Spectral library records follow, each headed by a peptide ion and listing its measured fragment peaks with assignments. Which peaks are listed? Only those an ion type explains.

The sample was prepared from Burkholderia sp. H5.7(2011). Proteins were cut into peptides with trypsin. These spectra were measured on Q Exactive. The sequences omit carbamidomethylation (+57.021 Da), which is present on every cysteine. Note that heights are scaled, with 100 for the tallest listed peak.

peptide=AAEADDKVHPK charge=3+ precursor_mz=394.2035
129.1025	100% y1-18
84.0814	64% Imm-K-17
115.0871	52% a2
244.1661	39% y2
143.0815	23% b2
147.1126	20% y1
130.0870	17% y1-17
110.0717	14% Imm-H
84.0449	13% Imm-E-18
226.1558	12% y2-18
102.0554	10% Imm-E
381.2240	9% y3
455.2420	8% y8^2
510.7618	5% y9-18^2
723.4169	3% y6
839.4368	3% y7 isotope
838.4361	3% y7
101.1077	3% Imm-K
272.1238	3% b3
362.2107	3% y6^2
Est. probability: 99%

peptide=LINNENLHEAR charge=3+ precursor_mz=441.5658
199.1806	100% a2
512.2577	59% y4
739.3832	36% y6
246.1558	36% y2
375.1996	29% y3
175.1184	27% y1
625.3417	26% y5
110.0719	22% Imm-H
548.7621	21% y9^2
868.4225	21% y7
540.2425	21% y9-17^2
229.0926	16% int(NN)
425.7114	15% y7-18^2
491.7380	15% y8^2
982.4651	14% y8
227.1748	13% b2
358.1351	11% int(NNE)
228.1346	6% int(IN)
483.2229	5% y8-17^2
256.6313	5% y4^2
426.2056	5% y7-17^2
472.1768	5% int(NNEN)
244.0923	5% int(NE)
102.0551	4% Imm-E
226.0825	4% int(NE-18)
Est. probability: 99%

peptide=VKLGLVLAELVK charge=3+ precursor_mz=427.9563
559.3445	100% y5
672.4301	61% y6
314.1708	50% int(LAE)
511.3612	47% b5
129.1024	47% y1-18
147.1129	34% y1
359.2661	31% y3
610.4269	31% b6
246.1838	24% y2
412.2939	18% int(KLGL)
488.3059	16% y4
185.1293	13% int(LA)
201.0876	13% int(AE)
284.1980	9% int(LGL)
Est. probability: 99%

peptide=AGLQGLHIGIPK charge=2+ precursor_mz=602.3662
244.1659	100% y2
86.0971	81% Imm-L/I
129.1025	25% y1-18
834.5206	24% y8
242.1501	21% b3
847.4798	21% b9
960.5645	20% b10
226.1552	20% y2-18
84.0814	18% Imm-K-17
101.0714	17% a2
147.1130	17% y1
421.2558	15% int(GLHI)
473.2825	14% y9-17^2
677.3751	12% b7
664.4159	12% y6
414.2716	12% y4
84.0451	11% Imm-Q-17
143.1181	10% int(GL-28)
110.0718	9% Imm-H
790.4588	8% b8
945.5517	8% y9-17
932.5724	8% a10
308.1721	7% int(GLH)
527.3552	7% y5
299.1719	7% int(GLQ)
130.0866	6% y1-17
649.3782	6% a7
171.1134	5% int(GL)
251.1507	4% int(LH)
129.0658	4% b2
101.1078	4% Imm-K
566.8487	3% y11^2
481.7939	3% y9^2
Est. probability: 99%